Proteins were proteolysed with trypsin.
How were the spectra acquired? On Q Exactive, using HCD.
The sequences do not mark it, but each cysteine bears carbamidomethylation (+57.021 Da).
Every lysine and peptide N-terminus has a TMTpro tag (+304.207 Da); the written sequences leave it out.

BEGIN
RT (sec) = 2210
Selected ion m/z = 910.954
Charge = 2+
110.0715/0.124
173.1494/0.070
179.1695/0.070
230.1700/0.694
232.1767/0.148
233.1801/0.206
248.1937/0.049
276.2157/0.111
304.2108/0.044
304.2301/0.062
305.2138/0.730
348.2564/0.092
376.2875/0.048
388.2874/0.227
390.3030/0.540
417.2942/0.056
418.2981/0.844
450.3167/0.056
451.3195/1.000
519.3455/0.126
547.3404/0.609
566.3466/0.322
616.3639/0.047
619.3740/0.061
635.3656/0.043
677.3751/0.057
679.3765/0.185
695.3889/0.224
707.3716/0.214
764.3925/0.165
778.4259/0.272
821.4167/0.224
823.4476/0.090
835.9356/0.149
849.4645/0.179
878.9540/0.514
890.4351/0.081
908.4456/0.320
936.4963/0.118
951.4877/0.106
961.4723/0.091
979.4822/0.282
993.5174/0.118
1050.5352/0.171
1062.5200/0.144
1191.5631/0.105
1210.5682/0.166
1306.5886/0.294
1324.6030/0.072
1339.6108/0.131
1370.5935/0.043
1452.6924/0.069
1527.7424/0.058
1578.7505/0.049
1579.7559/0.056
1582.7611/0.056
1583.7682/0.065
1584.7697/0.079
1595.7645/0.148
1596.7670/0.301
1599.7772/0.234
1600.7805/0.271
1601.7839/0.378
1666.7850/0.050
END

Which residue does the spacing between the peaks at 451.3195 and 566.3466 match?
The residue mass of aspartate (D) is 115.0269, which matches the gap of 115.0271.

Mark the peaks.
305.21 [intact tag]; 390.30 [a1]; 418.30 [b1]; 451.32 [y1]; 519.35 [a2]; 547.34 [b2]; 566.35 [y2]; 677.38 [y3-H2O]; 679.38 [a3]; 695.39 [y3]; 707.37 [b3]; 764.39 [b4]; 778.43 [y4-CH4SO]; 821.42 [b5]; 849.46 [y5-CH4SO]; 878.95 [prec-CH4SO++]; 890.44 [b6-H2O]; 908.45 [b6]; 936.50 [y6-CH4SO]; 951.49 [a7]; 961.47 [b7-H2O]; 979.48 [b7]; 993.52 [y7-CH4SO]; 1050.54 [y8-CH4SO]; 1062.52 [b8-CH4SO]; 1191.56 [b9-CH4SO]; 1210.57 [y9-CH4SO]; 1306.59 [b10-CH4SO]; 1339.61 [y10-CH4SO]; 1370.59 [b10]

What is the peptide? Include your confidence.
LECGGSAM(+15.99)EDK (0.99)

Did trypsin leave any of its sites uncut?
None were missed.

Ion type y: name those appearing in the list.
y1, y2 and y3.

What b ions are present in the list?
b1, b2, b3, b4, b5, b6, b7 and b10.

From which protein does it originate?
Retinaldehyde dehydrogenase 3 (ALDH1A3, P47895), residues 379 to 389.